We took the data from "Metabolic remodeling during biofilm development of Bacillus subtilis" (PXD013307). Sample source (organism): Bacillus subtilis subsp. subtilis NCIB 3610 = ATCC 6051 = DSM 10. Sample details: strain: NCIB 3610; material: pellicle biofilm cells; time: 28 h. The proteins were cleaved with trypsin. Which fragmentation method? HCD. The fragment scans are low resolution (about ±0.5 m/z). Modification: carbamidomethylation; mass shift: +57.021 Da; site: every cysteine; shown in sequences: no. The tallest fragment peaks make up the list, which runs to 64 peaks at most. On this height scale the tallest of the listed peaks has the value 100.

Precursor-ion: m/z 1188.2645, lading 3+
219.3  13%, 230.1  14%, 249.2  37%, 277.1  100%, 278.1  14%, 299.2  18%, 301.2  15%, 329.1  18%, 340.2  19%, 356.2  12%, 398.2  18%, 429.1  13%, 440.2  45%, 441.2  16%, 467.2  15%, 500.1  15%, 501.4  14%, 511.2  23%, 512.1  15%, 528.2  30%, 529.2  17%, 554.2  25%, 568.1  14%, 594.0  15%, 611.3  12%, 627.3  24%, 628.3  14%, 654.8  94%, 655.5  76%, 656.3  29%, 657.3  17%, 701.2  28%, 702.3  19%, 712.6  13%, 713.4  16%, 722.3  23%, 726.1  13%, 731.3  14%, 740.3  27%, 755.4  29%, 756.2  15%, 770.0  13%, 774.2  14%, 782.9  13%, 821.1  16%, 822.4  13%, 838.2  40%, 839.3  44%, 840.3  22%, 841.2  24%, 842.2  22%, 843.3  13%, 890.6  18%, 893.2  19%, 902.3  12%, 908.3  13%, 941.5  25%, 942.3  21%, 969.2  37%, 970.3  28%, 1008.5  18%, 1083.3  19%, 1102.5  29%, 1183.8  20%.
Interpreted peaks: {"y3 +YER": 467.2, "y4 +S": 554.2, "y5 +F": 701.2, "y6 +H": 838.2, "y7 +M": 969.2, "y10 2+ +PEL": 654.8, "b2 +IY": 277.1, "b3 +Y": 440.2, "b4 +A": 511.2, "b6 +TQ": 740.3, "b7 +V": 839.3, "b16 2+": 890.6, "b6-H2O": 722.3, "a2": 249.2, "b3 iso1": 441.2, "b7 iso1": 840.3, "y7 iso1": 970.3}
Best hit: IYYATQVSVKPPSFVVFVNDPELMHFSYER
Confidence: 0.90
Could also be: none found
Molecular formula: C168H244N38O46S; Calculated monoisotopic mass: 3561.7643 Da; Matched intensity: 42%; Protein: GTPase Der (der, P50743); Protein positions: 382-411; Protein's organism: Bacillus subtilis; Precursor neutral mass: 3561.772 Da; Order not shown by the fragments: I1-Y2, T5-Q6, S8-V16, F17-D20, P21-L23, Y28-R30